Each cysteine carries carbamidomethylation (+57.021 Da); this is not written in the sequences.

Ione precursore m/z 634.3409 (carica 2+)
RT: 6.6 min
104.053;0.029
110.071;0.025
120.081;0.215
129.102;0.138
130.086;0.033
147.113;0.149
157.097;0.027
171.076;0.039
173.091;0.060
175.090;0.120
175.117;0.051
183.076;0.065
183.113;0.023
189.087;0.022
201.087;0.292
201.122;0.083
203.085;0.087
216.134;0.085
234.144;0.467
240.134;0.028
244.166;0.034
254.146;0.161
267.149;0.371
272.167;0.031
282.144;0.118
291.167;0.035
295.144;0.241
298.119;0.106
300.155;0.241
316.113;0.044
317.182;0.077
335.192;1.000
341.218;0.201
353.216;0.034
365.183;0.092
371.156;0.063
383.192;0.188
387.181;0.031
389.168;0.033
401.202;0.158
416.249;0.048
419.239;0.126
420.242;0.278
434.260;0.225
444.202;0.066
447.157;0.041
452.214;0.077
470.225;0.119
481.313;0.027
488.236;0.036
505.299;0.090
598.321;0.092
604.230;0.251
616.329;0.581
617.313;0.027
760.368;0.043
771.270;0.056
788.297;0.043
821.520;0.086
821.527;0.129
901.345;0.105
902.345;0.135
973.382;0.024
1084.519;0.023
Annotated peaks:
147.113: y1 +K
244.166: y2 +P
341.218: y3 +P
821.527: y8
203.085: b2 +MA
447.157: b4 +ED
129.102: y1-H2O
130.086: y1-NH3
175.090: a2
104.053: M immonium
Possible sequences:
#1 MAEDPAALKPPK, probability 90%
Chemical formula: C56H94N14O17S; Calculated monoisotopic mass: 1266.6642 Da; Mass error: +2.4 ppm; Share of listed intensity explained: 12%; Bonds covered: 5 of 11; Measured neutral mass: 1266.667 Da

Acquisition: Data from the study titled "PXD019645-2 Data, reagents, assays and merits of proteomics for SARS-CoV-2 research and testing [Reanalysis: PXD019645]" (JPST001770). Protein digestion was performed with trypsin. Instrument | Orbitrap Fusion Lumos.